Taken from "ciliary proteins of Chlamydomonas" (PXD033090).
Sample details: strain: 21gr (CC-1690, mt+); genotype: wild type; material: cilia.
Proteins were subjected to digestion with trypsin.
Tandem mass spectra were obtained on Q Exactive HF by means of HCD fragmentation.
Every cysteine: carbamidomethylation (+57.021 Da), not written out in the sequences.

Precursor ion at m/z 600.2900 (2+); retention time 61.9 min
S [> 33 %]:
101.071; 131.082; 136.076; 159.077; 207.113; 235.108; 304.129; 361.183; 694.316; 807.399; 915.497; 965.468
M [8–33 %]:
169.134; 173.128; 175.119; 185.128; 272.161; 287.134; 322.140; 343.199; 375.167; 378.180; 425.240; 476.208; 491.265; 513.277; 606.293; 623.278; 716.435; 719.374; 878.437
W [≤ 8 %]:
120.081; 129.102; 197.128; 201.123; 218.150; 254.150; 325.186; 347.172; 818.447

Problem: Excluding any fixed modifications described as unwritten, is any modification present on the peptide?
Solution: No reportable modification.

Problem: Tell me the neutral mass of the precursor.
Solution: Evaluating 2 × (m/z − 1.00728) gives 1198.565 Da.

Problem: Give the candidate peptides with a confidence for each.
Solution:
1. AYSALAFDGER	0.99

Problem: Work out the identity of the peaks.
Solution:
- immonium F, 120.081
- int(SA-CO), 131.082
- immonium Y, 136.076
- int(SA), 159.077
- y1, 175.119
- int(AL), 185.128
- a2, 207.113
- b2, 235.108
- int(SAL-H2O), 254.150
- int(SAL), 272.161
- y2-NH3, 287.134
- b3-H2O, 304.129
- b3, 322.140
- int(SALA), 343.199
- y3, 361.183
- b4-H2O, 375.167
- y4, 476.208
- y5, 623.278
- y6, 694.316
- y7, 807.399
- y8, 878.437
- y9, 965.468

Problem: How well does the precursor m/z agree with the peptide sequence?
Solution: Taking 600.2882 as the calculated m/z, the error equals +3.0 ppm.

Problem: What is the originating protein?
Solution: Cilia- and flagella-associated protein 44 (CFAP44, A8J1V4), residues 119 to 129; the same sequence is also encoded elsewhere (other genes: 1).

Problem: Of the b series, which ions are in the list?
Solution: b2 and b3.

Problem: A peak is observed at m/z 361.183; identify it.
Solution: For m/z 361.183, the assignment is y3: the last 3 residues (GER), charge 1+.